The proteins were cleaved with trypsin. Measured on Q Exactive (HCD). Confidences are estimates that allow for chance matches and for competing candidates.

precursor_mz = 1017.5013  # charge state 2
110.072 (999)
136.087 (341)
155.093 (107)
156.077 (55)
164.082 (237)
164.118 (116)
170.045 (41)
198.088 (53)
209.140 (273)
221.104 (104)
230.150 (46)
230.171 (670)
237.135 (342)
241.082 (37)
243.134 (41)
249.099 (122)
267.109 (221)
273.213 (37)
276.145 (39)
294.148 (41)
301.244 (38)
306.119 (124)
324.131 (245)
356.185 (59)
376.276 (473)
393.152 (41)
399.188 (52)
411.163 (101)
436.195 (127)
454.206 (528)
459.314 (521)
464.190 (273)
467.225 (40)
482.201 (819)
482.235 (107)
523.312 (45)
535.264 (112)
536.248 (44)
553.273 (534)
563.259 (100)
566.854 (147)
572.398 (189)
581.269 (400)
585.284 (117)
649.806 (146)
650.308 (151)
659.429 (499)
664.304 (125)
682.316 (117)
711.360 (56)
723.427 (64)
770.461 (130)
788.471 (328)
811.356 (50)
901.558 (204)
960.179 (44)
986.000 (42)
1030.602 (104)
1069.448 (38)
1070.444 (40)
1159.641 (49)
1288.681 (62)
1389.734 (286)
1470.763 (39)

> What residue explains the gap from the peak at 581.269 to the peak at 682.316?
The step is 101.047; threonine (T) has residue mass 101.048 and matches it.

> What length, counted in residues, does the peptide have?
Its length is 16 residues.

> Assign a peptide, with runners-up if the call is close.
1. ASGEHVTEEEIESLM[Oxidation]K[TMT6plex] (0.99)

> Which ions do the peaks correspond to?
  110.072 imm. H
  482.201 b5
  230.171 cleaved tag
  553.273 a6
  454.206 a5
  459.314 y2-CH4SO
  659.429 y4-CH4SO
  376.276 y1
  581.269 b6
  788.471 y5-CH4SO
  1389.734 y10-CH4SO
  464.190 b5-H2O
  324.131 internal-GEH
  901.558 y6-CH4SO
  572.398 y3-CH4SO
  664.304 b7-H2O
  306.119 internal-GEH-H2O
  682.316 b7
  1030.602 y7-CH4SO
  411.163 internal-SGEH
  563.259 b6-H2O
  723.427 y4
  1288.681 y9-CH4SO
  198.088 b3-H2O
  811.356 b8
  1159.641 y8-CH4SO
  523.312 y2
  1070.444 b10+i
  467.225 internal-EHVT
  1069.448 b10

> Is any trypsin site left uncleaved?
None.

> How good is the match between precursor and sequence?
Calculated m/z: 1017.4986; error: +2.7 ppm.

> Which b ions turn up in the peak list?
b5, b6, b7, b8 and b10.